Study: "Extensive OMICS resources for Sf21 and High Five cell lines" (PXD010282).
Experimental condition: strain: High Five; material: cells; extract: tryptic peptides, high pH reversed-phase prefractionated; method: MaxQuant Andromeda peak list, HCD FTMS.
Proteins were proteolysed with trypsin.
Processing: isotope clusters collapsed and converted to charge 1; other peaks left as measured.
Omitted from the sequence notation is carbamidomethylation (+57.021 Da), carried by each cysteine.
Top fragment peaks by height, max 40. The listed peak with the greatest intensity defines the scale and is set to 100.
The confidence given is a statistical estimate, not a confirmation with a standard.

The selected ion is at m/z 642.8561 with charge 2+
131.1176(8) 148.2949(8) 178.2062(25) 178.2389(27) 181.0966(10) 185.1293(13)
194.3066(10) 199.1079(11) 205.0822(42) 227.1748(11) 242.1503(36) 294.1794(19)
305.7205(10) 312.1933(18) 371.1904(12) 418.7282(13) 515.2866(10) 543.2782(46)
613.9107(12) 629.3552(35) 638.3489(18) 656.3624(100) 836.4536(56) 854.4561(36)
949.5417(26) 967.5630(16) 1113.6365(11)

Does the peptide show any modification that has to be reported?
No, nothing to report.

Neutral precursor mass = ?
1283.698 Da, the result of (m/z minus 1.00728) times 2.

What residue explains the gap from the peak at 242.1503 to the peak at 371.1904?
Observed difference: 129.0401. Matching residue: glutamate (E). Residue mass: 129.0426.

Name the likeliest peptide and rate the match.
  IQETALPTLLAD - confident, 99%

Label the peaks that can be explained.
int(PT-H2O) 181.0966, int(AL) 185.1293, int(PT) 199.1079, y2+ 205.0822, int(LL) 227.1748, b2+ 242.1503, int(LPT-H2O) 294.1794, int(LPT) 312.1933, b3+ 371.1904, a5+ 515.2866, b5+ 543.2782, y6+ 629.3552, b6-H2O+ 638.3489, b6+ 656.3624, b8-H2O+ 836.4536, b8+ 854.4561, b9-H2O+ 949.5417, b9+ 967.5630

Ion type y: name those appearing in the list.
y2 and y6.

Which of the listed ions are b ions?
b2, b3, b5, b6, b8 and b9.

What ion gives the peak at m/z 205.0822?
m/z 205.0822, ion y2+, the last 2 residues (AD), charge 1+.